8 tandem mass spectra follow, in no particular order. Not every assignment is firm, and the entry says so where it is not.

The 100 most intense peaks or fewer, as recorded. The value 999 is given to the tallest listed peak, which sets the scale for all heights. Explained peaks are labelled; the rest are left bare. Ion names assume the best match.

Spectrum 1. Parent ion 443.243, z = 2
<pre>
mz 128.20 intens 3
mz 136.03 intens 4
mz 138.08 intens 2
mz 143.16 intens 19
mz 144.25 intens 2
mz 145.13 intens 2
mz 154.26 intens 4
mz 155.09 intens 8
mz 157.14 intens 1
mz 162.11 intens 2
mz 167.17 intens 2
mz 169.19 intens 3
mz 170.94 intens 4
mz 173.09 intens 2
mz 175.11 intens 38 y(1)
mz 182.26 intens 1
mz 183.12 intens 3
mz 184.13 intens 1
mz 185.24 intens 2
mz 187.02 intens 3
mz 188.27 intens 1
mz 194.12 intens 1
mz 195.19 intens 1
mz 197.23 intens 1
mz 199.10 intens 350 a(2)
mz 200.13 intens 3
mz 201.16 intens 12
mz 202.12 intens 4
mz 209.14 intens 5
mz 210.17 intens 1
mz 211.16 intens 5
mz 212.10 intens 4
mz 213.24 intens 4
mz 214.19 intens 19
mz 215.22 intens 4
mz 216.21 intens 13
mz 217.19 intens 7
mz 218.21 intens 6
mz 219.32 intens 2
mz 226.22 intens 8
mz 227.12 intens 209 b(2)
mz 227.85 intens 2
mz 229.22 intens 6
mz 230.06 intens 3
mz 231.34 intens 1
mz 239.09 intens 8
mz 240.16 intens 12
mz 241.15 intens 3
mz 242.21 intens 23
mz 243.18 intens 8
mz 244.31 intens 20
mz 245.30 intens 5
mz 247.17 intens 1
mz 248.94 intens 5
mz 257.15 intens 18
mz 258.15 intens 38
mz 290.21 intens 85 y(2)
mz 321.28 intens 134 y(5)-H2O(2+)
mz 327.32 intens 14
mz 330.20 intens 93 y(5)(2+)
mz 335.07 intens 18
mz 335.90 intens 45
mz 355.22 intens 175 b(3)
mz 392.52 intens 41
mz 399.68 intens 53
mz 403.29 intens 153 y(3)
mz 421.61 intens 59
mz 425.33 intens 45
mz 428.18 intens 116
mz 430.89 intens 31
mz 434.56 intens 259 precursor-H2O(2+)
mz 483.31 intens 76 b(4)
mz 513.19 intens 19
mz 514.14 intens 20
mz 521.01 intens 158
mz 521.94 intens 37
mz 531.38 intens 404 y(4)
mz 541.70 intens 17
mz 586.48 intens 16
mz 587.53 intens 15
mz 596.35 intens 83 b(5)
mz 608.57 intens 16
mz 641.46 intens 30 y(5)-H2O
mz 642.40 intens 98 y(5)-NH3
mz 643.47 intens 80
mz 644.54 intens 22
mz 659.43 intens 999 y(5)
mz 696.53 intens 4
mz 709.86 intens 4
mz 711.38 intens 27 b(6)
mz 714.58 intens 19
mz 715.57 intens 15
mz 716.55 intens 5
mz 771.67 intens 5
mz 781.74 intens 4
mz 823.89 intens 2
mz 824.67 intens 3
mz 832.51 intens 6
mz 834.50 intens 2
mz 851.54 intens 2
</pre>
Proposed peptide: (+26.02)-SLQQIDR
Confidence in the match: more likely than not, 70%
Other contenders: other (less likely, 30%)

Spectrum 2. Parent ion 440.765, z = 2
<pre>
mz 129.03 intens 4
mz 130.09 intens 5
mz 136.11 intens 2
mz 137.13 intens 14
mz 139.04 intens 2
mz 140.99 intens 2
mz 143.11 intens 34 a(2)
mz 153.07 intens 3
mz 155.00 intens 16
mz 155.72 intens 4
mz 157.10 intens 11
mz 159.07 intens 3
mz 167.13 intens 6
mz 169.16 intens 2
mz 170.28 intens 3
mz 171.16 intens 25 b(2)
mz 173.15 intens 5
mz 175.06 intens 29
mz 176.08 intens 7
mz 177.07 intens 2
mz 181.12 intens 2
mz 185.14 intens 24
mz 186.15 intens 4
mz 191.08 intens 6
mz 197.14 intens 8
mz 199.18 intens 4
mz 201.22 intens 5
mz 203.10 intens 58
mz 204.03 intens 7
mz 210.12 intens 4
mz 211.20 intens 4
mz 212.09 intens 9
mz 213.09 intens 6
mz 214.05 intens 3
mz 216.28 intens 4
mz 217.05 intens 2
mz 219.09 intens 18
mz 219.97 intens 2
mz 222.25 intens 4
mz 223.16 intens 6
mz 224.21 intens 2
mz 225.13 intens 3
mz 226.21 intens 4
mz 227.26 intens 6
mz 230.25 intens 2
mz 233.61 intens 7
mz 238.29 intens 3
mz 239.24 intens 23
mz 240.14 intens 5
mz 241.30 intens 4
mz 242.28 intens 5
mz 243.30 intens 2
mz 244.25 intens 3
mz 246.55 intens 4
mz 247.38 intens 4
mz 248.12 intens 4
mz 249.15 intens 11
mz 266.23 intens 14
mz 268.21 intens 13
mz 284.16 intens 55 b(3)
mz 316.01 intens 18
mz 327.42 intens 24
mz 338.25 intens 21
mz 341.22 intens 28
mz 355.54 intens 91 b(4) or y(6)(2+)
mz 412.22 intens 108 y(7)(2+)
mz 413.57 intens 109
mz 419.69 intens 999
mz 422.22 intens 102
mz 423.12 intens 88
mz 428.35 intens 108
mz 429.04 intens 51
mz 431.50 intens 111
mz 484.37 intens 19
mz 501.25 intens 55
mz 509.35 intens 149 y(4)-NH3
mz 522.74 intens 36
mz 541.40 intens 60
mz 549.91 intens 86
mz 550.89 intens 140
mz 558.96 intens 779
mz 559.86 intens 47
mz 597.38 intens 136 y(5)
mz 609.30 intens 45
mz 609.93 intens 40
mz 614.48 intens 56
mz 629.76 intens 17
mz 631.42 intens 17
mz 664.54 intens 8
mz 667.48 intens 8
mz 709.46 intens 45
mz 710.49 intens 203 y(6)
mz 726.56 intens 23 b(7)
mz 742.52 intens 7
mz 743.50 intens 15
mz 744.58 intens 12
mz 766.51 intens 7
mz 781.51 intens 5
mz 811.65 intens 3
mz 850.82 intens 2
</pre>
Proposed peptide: GIIAEEIK(+8.01)
Confidence in the match: almost certain, 99%
Chemical formula: C33[13C]6H69N7[15N]2O13
Bonds covered: 4 of 7
From protein: Peptidase M16 family protein (NWMN_1188, A0A0H3K8A8)
Order not fixed by the main ion series: A4-I7

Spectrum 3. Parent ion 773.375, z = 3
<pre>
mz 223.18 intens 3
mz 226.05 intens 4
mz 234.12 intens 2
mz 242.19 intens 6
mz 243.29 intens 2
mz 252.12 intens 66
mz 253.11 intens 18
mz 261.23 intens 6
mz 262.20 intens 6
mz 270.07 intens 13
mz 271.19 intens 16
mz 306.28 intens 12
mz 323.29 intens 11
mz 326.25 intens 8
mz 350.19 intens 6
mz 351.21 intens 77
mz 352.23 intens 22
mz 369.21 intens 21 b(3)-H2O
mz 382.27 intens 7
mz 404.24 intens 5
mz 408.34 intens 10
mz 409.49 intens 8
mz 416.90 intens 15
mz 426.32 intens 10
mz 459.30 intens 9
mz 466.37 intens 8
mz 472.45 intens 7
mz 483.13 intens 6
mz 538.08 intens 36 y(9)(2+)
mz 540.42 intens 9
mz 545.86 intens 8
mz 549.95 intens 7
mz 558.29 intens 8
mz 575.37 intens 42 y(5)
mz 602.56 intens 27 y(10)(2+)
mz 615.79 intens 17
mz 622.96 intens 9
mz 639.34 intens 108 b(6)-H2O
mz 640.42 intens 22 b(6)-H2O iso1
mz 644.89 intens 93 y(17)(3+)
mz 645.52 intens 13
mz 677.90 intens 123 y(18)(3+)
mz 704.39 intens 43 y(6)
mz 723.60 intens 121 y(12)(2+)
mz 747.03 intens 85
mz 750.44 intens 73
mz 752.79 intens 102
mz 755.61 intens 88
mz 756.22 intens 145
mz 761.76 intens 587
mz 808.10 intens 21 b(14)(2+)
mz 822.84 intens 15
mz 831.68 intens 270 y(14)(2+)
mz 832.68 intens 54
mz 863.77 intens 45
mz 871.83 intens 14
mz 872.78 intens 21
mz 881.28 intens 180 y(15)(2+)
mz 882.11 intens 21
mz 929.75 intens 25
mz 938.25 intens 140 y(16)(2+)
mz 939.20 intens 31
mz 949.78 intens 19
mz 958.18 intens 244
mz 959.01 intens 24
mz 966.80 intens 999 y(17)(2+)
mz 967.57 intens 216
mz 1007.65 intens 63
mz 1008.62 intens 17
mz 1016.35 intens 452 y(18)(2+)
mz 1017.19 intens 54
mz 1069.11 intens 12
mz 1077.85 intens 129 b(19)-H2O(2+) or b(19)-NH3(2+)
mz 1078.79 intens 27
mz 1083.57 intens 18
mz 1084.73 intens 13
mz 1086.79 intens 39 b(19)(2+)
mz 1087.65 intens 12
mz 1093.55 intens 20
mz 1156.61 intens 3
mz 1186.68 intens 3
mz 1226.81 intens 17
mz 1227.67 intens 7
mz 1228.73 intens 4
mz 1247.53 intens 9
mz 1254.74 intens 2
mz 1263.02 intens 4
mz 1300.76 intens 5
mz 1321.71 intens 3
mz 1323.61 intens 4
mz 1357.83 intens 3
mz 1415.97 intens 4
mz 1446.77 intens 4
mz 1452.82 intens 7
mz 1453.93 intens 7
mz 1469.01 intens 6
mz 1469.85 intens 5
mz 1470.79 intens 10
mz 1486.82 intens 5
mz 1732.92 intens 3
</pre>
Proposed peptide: (+57.02)-ETVGNVTDNKELEKEGQQDK
Confidence in the match: more likely than not, 65%
Other contenders: E(+57.02)TVGNVTDNKELEKEGQQDK (less likely, 5%); other (less likely, 30%)
Positional isomers that this scan does not fully resolve.

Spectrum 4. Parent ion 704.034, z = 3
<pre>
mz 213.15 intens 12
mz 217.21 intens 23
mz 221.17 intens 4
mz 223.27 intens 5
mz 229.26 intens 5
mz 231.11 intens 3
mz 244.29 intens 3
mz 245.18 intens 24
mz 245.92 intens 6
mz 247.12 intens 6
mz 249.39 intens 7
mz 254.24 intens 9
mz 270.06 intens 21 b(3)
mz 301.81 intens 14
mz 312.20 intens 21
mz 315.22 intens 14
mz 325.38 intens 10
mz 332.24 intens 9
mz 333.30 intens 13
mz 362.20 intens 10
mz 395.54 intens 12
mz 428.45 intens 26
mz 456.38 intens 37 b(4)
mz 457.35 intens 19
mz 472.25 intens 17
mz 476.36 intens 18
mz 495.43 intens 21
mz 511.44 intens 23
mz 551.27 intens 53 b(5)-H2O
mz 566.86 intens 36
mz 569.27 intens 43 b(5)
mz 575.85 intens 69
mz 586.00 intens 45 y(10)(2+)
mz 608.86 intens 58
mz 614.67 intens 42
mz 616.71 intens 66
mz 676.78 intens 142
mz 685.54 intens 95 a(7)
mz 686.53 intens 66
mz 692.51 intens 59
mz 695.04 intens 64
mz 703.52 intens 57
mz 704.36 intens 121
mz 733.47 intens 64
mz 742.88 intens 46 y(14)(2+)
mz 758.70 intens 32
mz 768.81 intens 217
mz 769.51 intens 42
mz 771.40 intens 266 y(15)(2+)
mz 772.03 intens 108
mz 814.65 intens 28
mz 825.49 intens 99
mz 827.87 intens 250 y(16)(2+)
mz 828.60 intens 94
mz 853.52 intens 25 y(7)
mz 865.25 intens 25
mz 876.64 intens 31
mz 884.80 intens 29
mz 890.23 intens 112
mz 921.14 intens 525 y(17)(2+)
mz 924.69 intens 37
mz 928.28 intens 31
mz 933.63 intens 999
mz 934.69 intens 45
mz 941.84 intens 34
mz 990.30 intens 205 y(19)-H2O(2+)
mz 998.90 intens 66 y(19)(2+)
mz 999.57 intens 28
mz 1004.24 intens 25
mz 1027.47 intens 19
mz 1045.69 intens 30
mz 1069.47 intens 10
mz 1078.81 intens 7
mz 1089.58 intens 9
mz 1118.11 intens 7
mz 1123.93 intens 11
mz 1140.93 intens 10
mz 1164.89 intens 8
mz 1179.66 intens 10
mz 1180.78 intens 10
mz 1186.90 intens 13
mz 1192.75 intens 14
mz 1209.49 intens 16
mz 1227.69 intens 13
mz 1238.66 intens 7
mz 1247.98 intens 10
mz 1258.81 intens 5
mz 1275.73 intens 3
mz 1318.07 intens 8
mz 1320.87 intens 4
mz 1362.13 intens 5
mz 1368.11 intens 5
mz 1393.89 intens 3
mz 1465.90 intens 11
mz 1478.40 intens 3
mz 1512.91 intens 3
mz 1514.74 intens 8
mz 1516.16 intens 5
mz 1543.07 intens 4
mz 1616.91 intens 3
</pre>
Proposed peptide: IGVWIGSGIGGMETFEIAHK(+8.01)
Confidence in the match: highly likely, 90%
Chemical formula: C90[13C]6H148N22[15N]2O27S
Bonds covered: 7 of 19
Order not fixed by the main ion series: G2-V3, S7-G10, G11-E13, T14-K20

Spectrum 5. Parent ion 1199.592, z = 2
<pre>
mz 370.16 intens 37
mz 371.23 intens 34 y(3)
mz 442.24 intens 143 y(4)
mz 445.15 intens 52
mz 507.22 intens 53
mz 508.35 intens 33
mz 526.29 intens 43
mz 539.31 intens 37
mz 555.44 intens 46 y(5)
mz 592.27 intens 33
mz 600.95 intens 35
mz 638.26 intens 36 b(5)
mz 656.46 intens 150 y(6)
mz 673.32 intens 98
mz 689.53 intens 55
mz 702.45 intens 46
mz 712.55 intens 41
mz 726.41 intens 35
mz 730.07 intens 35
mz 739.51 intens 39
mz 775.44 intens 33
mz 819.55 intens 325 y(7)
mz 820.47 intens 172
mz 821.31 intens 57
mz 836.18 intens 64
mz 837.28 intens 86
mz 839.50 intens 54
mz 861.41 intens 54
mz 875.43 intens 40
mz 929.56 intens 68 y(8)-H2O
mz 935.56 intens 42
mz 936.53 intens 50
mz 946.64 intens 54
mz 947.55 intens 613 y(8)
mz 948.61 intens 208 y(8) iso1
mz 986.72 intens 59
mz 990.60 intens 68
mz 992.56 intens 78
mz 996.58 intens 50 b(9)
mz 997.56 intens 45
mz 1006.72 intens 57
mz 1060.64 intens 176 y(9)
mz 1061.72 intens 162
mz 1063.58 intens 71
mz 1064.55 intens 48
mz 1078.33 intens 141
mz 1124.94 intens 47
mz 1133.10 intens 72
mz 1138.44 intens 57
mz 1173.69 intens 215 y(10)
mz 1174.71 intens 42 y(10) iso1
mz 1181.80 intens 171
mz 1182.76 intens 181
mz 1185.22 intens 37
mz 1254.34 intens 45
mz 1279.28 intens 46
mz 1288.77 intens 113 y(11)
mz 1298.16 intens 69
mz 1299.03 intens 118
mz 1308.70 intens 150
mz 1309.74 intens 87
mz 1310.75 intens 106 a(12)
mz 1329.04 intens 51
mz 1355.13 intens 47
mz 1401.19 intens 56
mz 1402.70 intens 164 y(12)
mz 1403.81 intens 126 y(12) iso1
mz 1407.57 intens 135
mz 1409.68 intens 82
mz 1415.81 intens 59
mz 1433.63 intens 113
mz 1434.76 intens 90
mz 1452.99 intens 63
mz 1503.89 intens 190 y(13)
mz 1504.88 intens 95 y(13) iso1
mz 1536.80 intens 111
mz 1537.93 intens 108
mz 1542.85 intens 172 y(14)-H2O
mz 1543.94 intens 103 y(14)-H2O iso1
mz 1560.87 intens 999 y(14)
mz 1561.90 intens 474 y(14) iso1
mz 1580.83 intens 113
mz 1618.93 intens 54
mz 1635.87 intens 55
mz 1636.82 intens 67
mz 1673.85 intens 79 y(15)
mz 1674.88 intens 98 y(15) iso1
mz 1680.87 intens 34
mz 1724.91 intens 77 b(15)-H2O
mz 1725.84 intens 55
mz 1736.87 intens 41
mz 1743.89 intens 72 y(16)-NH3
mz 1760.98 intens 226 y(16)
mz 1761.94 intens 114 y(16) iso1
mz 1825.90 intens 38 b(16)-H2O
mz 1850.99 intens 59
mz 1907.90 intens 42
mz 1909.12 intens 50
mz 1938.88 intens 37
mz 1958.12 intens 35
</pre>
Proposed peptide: EVDFFSIGTNDLIQYTLAADR(+10.01)
Confidence in the match: almost certain, 99%
Chemical formula: C101[13C]6H162N22[15N]4O36
Bonds covered: 14 of 20
Order not fixed by the main ion series: E1-F5, A19-R21

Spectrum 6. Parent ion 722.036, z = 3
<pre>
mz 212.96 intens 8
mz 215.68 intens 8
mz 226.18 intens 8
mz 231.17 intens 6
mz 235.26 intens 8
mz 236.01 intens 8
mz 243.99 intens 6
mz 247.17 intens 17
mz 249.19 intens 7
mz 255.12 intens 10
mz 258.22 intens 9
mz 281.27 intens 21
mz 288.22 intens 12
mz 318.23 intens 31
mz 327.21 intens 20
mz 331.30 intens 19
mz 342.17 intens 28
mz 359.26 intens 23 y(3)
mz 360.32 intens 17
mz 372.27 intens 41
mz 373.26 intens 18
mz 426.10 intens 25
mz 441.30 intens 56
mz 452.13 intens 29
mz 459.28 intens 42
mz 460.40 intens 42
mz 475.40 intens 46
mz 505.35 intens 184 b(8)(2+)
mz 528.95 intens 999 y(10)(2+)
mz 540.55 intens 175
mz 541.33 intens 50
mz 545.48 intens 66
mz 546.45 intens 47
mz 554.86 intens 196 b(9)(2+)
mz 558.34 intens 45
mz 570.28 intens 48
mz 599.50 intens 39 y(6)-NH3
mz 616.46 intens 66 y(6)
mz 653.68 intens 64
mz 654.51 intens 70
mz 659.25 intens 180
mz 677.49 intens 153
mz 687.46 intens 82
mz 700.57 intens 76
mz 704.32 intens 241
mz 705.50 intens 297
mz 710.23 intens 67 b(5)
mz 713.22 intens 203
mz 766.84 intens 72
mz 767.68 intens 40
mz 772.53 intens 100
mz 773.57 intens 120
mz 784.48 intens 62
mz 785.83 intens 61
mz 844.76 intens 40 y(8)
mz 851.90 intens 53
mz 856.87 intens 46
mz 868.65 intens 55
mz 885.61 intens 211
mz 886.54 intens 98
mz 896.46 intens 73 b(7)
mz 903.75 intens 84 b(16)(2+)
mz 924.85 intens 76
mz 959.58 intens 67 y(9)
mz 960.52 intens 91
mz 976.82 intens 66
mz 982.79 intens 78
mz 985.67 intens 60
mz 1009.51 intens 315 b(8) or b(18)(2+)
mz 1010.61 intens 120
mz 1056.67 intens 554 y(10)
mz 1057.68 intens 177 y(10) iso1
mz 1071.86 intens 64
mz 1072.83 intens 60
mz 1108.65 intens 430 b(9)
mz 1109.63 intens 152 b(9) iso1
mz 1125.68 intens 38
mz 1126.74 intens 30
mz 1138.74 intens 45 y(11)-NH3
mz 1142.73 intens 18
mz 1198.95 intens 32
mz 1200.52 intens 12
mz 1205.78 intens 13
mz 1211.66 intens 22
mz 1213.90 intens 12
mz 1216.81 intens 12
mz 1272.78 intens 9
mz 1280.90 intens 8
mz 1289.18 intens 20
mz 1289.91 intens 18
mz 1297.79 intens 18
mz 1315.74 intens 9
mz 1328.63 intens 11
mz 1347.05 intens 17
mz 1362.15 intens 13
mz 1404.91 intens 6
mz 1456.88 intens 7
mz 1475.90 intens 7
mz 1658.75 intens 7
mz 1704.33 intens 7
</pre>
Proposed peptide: (+57.02)-SYMDRGELVPDEVTVGIVK
Confidence in the match: more likely than not, 75%
Other contenders: other (less likely, 25%)

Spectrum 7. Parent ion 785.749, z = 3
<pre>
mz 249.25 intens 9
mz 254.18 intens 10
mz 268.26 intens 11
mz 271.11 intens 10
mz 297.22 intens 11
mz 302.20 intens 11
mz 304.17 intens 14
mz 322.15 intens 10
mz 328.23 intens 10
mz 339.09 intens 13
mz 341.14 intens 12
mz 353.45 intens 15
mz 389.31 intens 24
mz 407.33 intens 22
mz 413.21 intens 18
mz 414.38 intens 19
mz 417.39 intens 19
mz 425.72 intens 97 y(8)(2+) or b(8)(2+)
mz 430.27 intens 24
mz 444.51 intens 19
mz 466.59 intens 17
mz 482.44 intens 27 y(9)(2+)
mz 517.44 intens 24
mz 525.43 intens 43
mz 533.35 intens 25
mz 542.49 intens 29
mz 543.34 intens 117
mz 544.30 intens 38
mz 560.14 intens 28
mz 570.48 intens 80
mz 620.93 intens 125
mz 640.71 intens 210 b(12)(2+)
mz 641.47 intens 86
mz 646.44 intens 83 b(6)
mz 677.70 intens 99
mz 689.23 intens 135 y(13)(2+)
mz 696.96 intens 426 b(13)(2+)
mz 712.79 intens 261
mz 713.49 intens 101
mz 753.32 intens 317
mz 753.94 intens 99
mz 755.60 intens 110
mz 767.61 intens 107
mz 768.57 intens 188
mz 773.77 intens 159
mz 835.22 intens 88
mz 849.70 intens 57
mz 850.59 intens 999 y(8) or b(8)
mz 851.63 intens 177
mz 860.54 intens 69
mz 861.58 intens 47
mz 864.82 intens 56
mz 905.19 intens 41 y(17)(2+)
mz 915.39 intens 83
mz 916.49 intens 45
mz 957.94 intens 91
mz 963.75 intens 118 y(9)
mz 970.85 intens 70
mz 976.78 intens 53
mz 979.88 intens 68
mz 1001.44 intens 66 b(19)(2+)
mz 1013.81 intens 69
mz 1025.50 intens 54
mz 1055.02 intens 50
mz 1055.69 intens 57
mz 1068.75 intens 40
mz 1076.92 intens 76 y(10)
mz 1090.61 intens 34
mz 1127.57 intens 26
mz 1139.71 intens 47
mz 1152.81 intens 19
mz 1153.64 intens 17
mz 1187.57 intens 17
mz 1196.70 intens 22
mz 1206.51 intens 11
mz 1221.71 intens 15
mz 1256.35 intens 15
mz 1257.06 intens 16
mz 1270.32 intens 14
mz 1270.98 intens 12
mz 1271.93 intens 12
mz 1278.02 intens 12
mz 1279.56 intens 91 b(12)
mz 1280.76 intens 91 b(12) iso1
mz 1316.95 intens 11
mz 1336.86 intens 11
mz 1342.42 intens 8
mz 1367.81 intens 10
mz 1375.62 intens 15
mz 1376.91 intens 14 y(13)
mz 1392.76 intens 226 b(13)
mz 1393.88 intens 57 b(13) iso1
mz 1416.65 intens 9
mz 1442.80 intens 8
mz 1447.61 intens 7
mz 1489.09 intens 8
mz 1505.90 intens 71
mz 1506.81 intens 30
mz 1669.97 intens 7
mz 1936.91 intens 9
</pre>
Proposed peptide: IGM(+15.99)TQVFGENGELIPVTVVEAK(+8.01)
Confidence in the match: highly likely, 90%
Chemical formula: C98[13C]6H171N23[15N]2O34S
Bonds covered: 6 of 21
From protein: Large ribosomal subunit protein uL3 (rplC, A6QJ92)
Order not fixed by the main ion series: I1-Q5, F7-E9, N10-E12, I14-V19, E20-K22

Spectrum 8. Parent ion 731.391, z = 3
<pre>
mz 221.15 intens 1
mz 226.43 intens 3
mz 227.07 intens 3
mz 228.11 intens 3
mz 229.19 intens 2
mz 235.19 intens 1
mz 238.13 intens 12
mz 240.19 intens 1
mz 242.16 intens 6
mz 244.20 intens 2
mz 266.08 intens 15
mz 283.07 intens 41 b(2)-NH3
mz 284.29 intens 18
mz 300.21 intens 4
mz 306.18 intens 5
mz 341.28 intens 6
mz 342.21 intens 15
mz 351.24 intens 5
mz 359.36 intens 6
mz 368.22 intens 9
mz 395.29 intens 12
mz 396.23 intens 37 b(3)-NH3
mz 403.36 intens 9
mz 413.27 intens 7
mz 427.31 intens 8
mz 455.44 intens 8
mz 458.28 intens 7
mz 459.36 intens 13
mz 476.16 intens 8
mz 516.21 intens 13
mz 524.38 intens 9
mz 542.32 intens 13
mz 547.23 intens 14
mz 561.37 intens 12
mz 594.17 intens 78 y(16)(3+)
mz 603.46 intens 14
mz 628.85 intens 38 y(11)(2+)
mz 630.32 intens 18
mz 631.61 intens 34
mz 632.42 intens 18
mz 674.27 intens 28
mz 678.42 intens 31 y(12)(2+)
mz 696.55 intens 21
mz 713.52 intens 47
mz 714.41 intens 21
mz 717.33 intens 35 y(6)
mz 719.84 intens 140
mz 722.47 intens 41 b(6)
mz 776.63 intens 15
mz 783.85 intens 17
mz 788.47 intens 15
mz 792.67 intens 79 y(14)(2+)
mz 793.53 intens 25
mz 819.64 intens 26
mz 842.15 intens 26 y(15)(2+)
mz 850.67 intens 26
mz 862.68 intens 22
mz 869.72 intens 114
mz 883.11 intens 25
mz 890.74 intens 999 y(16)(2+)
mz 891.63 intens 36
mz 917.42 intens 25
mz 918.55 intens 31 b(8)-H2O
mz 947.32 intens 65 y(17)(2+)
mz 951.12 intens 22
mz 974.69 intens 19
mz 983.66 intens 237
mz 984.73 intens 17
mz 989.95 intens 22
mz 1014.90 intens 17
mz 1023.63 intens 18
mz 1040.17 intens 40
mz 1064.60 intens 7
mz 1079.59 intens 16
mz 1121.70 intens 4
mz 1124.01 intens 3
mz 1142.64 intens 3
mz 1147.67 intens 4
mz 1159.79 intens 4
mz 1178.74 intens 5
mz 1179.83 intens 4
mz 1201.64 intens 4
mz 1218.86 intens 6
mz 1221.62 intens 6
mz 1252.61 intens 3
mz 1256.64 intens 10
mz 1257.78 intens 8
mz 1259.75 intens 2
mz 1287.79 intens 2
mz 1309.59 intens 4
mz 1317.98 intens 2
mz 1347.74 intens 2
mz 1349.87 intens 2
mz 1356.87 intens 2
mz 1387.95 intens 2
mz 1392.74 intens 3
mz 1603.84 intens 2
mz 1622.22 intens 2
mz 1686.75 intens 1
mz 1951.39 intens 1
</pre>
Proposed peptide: (+57.02)-QNLPVLDVPEDVVEEGVRK
Confidence in the match: about even, 60%
Other contenders: other (about even, 40%)

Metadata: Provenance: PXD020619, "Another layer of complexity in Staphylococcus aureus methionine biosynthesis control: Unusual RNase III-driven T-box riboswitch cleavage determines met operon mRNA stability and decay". Sampled organism(s): Staphylococcus aureus subsp. aureus str. Newman. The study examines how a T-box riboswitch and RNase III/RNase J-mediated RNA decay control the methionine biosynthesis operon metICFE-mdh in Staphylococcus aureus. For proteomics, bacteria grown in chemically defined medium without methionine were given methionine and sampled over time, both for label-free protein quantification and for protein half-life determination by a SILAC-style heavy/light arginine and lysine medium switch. enzyme=trypsin. Fragment m/z values are accurate only to about 0.5.